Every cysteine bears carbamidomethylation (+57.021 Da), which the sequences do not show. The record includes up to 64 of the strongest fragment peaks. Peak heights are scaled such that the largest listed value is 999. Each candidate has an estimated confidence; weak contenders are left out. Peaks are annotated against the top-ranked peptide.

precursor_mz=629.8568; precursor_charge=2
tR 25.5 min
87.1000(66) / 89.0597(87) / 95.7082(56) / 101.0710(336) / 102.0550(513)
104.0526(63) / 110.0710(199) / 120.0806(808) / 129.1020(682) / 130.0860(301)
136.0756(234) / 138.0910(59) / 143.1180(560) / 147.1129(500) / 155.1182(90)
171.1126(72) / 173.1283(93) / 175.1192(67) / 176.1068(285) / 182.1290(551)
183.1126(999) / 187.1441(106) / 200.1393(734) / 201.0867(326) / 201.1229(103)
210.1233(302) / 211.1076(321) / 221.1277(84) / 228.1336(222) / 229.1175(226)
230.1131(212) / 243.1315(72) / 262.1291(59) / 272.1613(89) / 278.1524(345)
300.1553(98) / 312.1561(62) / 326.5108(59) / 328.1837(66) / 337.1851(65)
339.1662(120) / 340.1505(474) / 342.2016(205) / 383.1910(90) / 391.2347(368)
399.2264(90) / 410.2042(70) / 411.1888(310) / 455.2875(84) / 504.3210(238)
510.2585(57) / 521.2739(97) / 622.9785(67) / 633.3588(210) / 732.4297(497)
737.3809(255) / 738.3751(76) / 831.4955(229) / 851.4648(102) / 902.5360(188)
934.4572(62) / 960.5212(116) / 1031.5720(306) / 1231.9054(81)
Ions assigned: 101.07 a1; 102.06 E immonium; 104.05 M immonium; 129.10 y1-H2O; 130.09 y1-NH3; 143.12 int AV-CO; 147.11 y1; 171.11 int AV; 200.14 a2; 201.09 int EA; 201.12 int VE-CO; 210.12 b2-H2O; 211.11 b2-NH3; 228.13 b2; 229.12 int VE; 243.13 int EI; 278.15 y2; 300.16 int VEA; 328.18 int VVE; 339.17 b3-H2O; 340.15 b3-NH3; 342.20 int VEI; 391.23 y3; 410.20 b4-H2O; 411.19 b4-NH3; 455.29 int VEIL; 504.32 y4; 510.26 b5-NH3; 633.36 y5; 732.43 y6; 737.38 b7-H2O; 738.38 b7-NH3; 831.50 y7; 902.54 y8; 1031.57 y9
Assignment: QVEAVVEILMK (confident, 99%)
Mods: none
Chemical formula: C56H99N13O17S
Theoretical neutral mass: 1257.7003 Da
Mass error: -1.0 ppm
Share of listed intensity explained: 65%
Backbone bonds with an ion: 9 of 10
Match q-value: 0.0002
Observed mass: 1257.699 Da
Stretches of unproven order: Q1-V2

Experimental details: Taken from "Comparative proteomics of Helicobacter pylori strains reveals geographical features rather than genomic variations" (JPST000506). The sample: organism: Helicobacter pylori. The peptides come from proteins digested with trypsin.